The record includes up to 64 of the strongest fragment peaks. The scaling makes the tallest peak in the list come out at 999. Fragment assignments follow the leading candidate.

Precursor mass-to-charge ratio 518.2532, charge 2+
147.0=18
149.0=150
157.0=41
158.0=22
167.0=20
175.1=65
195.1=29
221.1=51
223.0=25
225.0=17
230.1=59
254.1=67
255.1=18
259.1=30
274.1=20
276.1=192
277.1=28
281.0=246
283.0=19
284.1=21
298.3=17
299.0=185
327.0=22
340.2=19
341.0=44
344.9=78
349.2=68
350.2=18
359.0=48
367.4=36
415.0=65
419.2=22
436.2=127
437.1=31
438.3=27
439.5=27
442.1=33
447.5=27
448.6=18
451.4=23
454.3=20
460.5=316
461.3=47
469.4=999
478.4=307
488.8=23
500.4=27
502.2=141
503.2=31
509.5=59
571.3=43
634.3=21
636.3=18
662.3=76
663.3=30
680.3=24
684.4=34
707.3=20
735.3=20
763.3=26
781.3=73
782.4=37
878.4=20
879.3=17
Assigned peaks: -
Leading candidate: unidentified

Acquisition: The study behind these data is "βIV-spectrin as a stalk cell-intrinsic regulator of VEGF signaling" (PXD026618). Source species: Mus musculus. The sample: material: endothelial cells; extract: phosphopeptide enrichment, Fe-NTA. The experiment used Orbitrap Fusion Lumos as its mass spectrometer. Low-resolution MS/MS; allow 0.5 m/z on fragment masses.